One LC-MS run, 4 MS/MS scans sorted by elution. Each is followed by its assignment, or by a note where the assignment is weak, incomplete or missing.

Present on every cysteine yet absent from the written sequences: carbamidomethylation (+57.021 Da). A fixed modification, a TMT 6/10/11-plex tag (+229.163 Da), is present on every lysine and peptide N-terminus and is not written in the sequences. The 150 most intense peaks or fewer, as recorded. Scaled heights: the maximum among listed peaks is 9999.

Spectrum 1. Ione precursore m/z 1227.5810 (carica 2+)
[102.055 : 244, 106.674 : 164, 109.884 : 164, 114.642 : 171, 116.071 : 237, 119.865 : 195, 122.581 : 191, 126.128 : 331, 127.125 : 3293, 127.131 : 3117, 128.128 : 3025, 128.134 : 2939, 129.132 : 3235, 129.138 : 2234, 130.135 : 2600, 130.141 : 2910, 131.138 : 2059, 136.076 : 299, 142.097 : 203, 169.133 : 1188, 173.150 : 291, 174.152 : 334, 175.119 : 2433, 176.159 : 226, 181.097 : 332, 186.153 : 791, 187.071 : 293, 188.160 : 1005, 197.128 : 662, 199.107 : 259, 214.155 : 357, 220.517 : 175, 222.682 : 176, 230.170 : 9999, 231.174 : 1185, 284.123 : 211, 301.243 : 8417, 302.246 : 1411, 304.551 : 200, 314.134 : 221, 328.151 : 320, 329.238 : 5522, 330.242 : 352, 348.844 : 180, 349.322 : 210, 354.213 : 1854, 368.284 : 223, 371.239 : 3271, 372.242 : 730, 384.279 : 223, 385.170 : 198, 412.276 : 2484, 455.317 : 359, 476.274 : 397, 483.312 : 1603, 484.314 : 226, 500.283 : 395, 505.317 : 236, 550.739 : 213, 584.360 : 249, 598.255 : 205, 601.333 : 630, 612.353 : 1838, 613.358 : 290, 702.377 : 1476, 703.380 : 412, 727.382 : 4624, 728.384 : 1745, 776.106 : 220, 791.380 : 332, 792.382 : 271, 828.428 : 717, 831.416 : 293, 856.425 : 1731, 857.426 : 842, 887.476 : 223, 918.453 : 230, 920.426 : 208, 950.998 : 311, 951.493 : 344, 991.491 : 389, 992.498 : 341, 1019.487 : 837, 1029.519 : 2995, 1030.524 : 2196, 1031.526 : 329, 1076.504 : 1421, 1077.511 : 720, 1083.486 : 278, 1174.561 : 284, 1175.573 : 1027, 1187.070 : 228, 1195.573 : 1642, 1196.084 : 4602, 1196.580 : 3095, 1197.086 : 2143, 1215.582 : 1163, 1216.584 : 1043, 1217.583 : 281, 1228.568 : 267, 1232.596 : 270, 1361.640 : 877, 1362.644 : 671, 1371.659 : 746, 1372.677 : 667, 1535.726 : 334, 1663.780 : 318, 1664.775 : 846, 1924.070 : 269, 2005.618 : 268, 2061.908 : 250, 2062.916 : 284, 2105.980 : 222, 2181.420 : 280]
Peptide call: VM[Oxidation]AEN[Deamidated]EYGVGEPTETTEPVR
How sure: 0.95
Modifications: oxidation on M2 and deamidation on N5
Intensity explained: 86%
From protein: Titin (Ttn, A2ASS6)
Organism: Mus musculus
Stretches of unproven order: A3-N5, G8-V9, G10-E11, P12-T13, P18-V19
Peak identities: 102.055 immonium E, 126.128 reporter ion, 127.125 reporter ion, 127.131 reporter ion, 128.128 reporter ion, 128.134 reporter ion, 129.132 reporter ion, 129.138 reporter ion, 130.135 reporter ion, 130.141 reporter ion, 131.138 reporter ion, 136.076 immonium Y, 175.119 y1, 230.170 intact tag, 231.174 intact tag 13C, 284.123 internal GEP, 301.243 a1, 302.246 a1 13C, 328.151 internal EPT, 329.238 b1, 330.242 b1 13C, 354.213 y3-NH3, 371.239 y3, 372.242 y3 13C, 385.170 internal GEPT, 412.276 b2-CH4SO, 476.274 b2, 483.312 b3-CH4SO, 484.314 b3-CH4SO 13C, 500.283 y4, 601.333 y5, 612.353 b4-CH4SO, 613.358 b4-CH4SO 13C, 702.377 y6, 703.380 y6 13C, 727.382 b5-CH4SO, 728.384 b5-CH4SO 13C, 791.380 b5, 792.382 b5 13C, 831.416 y7, 856.425 b6-CH4SO, 857.426 b6-CH4SO 13C, 920.426 b6, 1019.487 b7-CH4SO, 1029.519 y9, 1030.524 y9 13C, 1031.526 y9 13C2, 1076.504 b8-CH4SO, 1077.511 b8-CH4SO 13C, 1083.486 b7, 1175.573 b9-CH4SO, 1195.573 p-CH4SO++, 1196.084 p-CH4SO++ 13C, 1196.580 p-CH4SO++ 13C2, 1197.086 p-CH4SO++ 13C3, 1215.582 y11, 1216.584 y11 13C, 1217.583 y11 13C2, 1232.596 b10-CH4SO, 1361.640 b11-CH4SO, 1362.644 b11-CH4SO 13C, 1663.780 y15

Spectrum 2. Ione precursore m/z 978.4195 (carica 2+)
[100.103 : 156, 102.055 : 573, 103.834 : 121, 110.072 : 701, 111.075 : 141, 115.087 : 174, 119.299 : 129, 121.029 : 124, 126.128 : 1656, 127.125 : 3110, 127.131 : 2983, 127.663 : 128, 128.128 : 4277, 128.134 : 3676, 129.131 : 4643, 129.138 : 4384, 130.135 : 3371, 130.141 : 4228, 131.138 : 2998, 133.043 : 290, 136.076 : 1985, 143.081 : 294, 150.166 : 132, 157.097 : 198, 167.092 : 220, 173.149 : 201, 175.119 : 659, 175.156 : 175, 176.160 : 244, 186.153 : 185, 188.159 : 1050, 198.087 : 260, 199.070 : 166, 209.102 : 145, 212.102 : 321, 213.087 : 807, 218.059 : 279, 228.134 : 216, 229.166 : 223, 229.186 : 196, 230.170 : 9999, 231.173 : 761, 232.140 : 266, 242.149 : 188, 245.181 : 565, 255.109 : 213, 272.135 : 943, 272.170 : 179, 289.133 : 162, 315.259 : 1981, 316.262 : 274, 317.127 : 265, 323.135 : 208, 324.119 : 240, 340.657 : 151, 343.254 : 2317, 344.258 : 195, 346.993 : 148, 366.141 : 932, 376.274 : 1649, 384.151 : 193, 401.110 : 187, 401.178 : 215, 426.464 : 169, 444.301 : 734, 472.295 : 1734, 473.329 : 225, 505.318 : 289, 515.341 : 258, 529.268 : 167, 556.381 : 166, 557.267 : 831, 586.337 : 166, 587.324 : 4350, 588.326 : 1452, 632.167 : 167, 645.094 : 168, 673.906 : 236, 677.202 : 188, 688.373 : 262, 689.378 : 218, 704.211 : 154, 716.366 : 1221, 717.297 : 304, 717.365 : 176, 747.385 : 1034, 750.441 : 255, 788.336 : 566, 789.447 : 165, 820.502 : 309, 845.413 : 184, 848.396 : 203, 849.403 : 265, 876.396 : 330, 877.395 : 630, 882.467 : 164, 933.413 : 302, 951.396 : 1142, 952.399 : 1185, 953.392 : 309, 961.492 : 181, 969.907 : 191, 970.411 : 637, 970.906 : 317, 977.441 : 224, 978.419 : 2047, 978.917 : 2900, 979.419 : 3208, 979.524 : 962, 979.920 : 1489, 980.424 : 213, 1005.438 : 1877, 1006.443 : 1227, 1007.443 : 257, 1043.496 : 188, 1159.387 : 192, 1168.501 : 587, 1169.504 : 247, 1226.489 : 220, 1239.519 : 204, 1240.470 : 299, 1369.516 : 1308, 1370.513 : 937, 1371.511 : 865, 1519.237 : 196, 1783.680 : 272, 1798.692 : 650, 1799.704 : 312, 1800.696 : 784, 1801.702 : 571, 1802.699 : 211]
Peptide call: LEDECEYACGVED[Dehydrated]R
How sure: 0.90
Modifications: dehydration on D13
Intensity explained: 79%
From protein: Titin (Ttn, A2ASS6)
Organism: Mus musculus
Stretches of unproven order: G10-V11
Peak identities: 102.055 immonium E, 126.128 reporter ion, 127.125 reporter ion, 127.131 reporter ion, 128.128 reporter ion, 128.134 reporter ion, 129.131 reporter ion, 129.138 reporter ion, 130.135 reporter ion, 130.141 reporter ion, 131.138 reporter ion, 133.043 immonium C(cam), 136.076 immonium Y, 157.097 internal GV, 175.119 y1, 218.059 internal CG, 230.170 intact tag, 231.173 intact tag 13C, 255.109 y2-NH3, 272.135 y2, 315.259 a1, 316.262 a1 13C, 317.127 internal CGV, 343.254 b1, 344.258 b1 13C, 384.151 y3-NH3, 401.178 y3, 444.301 a2, 472.295 b2, 557.267 y5, 587.324 b3, 588.326 b3 13C, 688.373 a4, 689.378 a4 13C, 716.366 b4, 717.297 y6, 717.365 b4 13C, 788.336 y7, 848.396 a5, 876.396 b5, 951.396 y8, 952.399 y8 13C, 969.907 p-NH3++, 977.441 a6, 978.419 p++, 978.917 p++ 13C, 979.419 p++ 13C2, 979.920 p++ 13C3, 1005.438 b6, 1006.443 b6 13C, 1007.443 b6 13C2, 1168.501 b7, 1169.504 b7 13C, 1240.470 y10, 1369.516 y11, 1370.513 y11 13C, 1371.511 y11 13C2

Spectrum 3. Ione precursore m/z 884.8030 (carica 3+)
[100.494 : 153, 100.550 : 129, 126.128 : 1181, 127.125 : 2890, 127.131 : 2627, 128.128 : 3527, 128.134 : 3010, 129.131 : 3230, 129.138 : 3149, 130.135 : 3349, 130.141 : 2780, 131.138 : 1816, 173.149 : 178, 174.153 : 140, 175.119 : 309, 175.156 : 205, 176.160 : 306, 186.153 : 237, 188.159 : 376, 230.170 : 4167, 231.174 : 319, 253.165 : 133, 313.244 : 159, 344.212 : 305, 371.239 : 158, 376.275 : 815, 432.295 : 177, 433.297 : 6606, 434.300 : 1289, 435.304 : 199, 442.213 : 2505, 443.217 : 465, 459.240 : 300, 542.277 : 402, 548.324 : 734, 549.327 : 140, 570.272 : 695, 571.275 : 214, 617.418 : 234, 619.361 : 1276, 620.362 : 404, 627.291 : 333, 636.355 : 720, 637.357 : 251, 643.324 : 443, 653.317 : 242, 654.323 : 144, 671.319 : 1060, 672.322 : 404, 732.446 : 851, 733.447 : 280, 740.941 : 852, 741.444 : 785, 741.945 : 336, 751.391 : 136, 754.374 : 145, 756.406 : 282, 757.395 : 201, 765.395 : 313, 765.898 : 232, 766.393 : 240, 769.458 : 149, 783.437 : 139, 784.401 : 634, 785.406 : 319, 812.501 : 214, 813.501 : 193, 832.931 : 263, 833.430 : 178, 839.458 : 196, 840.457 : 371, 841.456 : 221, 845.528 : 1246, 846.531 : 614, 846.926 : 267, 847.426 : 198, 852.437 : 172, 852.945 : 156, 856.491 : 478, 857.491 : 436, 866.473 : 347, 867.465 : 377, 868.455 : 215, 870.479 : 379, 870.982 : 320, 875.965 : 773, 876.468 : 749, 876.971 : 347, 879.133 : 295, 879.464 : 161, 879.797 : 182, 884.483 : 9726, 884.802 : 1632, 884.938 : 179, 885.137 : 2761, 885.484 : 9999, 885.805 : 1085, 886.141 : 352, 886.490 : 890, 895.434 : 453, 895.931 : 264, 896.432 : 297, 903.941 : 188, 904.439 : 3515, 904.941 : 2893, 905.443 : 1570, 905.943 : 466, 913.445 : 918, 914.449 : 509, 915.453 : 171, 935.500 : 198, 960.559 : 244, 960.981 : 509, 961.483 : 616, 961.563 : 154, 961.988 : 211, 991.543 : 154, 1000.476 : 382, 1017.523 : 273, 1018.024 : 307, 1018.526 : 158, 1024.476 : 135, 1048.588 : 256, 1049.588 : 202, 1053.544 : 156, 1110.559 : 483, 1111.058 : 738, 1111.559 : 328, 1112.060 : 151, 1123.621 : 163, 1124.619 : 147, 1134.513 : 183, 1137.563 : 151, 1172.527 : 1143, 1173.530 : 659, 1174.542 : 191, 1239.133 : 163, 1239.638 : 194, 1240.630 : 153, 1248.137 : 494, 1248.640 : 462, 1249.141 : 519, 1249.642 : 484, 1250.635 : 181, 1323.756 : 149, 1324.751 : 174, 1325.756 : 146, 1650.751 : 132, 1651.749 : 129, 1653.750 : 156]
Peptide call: DD[Dehydrated]QTLESGDKYDIIADGK
How sure: 0.45
Lower-ranked matches: D[Dehydrated]DQTLESGDKYDIIADGK (confidence 0.45)
From protein: Titin (Ttn, A2ASS6)
Organism: Mus musculus
Peak identities (top candidate): 126.128 reporter ion, 127.125 reporter ion, 127.131 reporter ion, 128.128 reporter ion, 128.134 reporter ion, 129.131 reporter ion, 129.138 reporter ion, 130.135 reporter ion, 130.141 reporter ion, 131.138 reporter ion, 230.170 intact tag, 231.174 intact tag 13C, 376.275 y1, 433.297 y2, 434.300 y2 13C, 435.304 y2 13C2, 442.213 b2, 443.217 b2 13C, 542.277 a3, 548.324 y3, 549.327 y3 13C, 570.272 b3, 571.275 b3 13C, 619.361 y4, 620.362 y4 13C, 636.355 internal DKY, 637.357 internal DKY 13C, 643.324 a4, 671.319 b4, 672.322 b4 13C, 732.446 y5, 733.447 y5 13C, 740.941 y9++, 741.444 y9++ 13C, 741.945 y9++ 13C2, 756.406 a5, 765.395 b10++, 765.898 b10++ 13C, 766.393 b10++ 13C2, 784.401 b5, 785.406 b5 13C, 845.528 y6, 846.531 y6 13C, 846.926 b11++, 847.426 b11++ 13C, 870.479 y12++, 870.982 y12++ 13C, 879.133 p-NH3+++, 879.464 p-NH3+++ 13C, 879.797 p-NH3+++ 13C2, 884.802 p+++, 885.137 p+++ 13C, 895.434 b6-H2O, 896.432 b6-H2O 13C, 904.439 b12++, 904.941 b12++ 13C, 905.443 b12++ 13C2, 905.943 b12++ 13C3, 913.445 b6, 914.449 b6 13C, 915.453 b6 13C2, 960.559 y7, 960.981 b13++, 961.483 b13++ 13C, 961.563 y7 13C, 961.988 b13++ 13C2, 991.543 y14++, 1000.476 b7, 1017.523 b14++, 1018.024 b14++ 13C, 1018.526 b14++ 13C2, 1110.559 b16++, 1111.058 b16++ 13C, 1111.559 b16++ 13C2, 1112.060 b16++ 13C3, 1123.621 y8, 1124.619 y8 13C, 1172.527 b9, 1173.530 b9 13C, 1174.542 b9 13C2

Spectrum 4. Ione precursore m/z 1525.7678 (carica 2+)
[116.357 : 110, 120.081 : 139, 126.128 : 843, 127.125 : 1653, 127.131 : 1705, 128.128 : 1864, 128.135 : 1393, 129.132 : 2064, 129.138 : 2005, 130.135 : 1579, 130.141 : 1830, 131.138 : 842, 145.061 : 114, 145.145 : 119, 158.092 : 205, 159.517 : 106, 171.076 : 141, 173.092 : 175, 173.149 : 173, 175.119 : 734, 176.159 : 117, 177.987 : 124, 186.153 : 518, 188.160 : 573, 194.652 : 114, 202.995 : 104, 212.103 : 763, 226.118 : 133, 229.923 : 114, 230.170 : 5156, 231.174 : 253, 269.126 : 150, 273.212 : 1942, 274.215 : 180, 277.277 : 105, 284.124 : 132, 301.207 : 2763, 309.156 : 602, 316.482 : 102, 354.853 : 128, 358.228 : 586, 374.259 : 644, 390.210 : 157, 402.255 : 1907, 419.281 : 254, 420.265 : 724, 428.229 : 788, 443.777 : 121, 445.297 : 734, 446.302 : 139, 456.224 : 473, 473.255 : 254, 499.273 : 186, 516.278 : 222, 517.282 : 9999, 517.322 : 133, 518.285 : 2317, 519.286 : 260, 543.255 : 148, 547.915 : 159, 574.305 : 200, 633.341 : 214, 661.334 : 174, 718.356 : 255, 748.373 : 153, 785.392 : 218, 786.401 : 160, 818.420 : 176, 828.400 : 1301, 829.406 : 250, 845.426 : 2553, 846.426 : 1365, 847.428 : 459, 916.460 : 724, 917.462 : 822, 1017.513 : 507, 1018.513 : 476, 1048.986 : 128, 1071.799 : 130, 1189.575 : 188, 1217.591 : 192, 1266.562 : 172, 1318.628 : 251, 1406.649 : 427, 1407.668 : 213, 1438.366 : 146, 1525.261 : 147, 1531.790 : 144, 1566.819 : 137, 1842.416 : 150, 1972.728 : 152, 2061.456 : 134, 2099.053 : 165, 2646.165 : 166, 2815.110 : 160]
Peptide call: ATN[Deamidated]GSGQATSTAELLVTAETAPPNFSQR at M+1
How sure: 0.90
Modifications: deamidation on N3
Intensity explained: 85%
From protein: Titin (Ttn, A2ASS6)
Organism: Mus musculus
Stretches of unproven order: Q7-E13, L14-V16, A18-E19, P23-F25, S26-Q27
Peak identities: 120.081 immonium F, 126.128 reporter ion, 127.125 reporter ion, 127.131 reporter ion, 128.128 reporter ion, 128.135 reporter ion, 129.132 reporter ion, 129.138 reporter ion, 130.135 reporter ion, 130.141 reporter ion, 131.138 reporter ion, 145.061 internal GS, 158.092 y1-NH3, 173.092 internal AT, 175.119 y1, 212.103 internal PN, 230.170 intact tag, 231.174 intact tag 13C, 273.212 a1, 274.215 a1 13C, 301.207 b1, 309.156 internal PPN, 374.259 a2, 390.210 y3, 402.255 b2, 456.224 internal PPNF, 499.273 b3-H2O, 517.282 b3, 518.285 b3 13C, 519.286 b3 13C2, 543.255 internal PPNFS, 574.305 b4, 633.341 a5, 661.334 b5, 718.356 b6, 748.373 y6, 828.400 b7-H2O, 829.406 b7-H2O 13C, 845.426 y7, 846.426 y7 13C, 847.428 y7 13C2, 916.460 y8, 917.462 y8 13C, 1017.513 y9, 1018.513 y9 13C, 1217.591 y11, 1318.628 y12, 1406.649 b13, 1525.261 p++

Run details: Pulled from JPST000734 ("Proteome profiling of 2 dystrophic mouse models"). The sample originates from Mus musculus. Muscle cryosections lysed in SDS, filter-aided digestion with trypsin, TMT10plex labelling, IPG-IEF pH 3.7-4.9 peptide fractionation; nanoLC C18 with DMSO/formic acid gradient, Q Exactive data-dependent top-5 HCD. The sample: strain: C57BL/6 background; material: tibialis anterior muscle; health: mixed: healthy and Duchenne muscular dystrophy models; time: 16 weeks of age; multiplexed genotypes: wild type, mdx, mdx52 (3 mice each); fraction: IEF fraction 07. The protease used was trypsin. The peptide ions were fragmented by HCD; the mass spectrometer was Q Exactive.